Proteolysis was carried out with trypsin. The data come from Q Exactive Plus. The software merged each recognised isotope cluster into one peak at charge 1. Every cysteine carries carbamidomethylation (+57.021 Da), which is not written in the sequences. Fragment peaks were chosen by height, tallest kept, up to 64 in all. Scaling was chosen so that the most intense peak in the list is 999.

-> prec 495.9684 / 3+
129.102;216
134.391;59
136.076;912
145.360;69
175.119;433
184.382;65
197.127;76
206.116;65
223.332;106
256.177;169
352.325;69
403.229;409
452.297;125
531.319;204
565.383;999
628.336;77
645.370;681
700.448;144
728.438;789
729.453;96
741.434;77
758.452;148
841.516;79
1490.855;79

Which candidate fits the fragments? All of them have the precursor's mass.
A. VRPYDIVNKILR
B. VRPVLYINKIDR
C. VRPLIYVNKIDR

Candidate B. For the b and y ions, the match counts are 2 for A, 9 for B and 6 for C.

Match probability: 99%
Interpreted peaks: 565.383 b5, 136.076 Y immonium, 728.438 b6, 645.370 y5, 175.119 y1, 403.229 y3, 531.319 y4, 256.177 b2, 758.452 y6, 700.448 a6, 452.297 b4, 741.434 y6-NH3, 628.336 y5-NH3, 197.127 int PV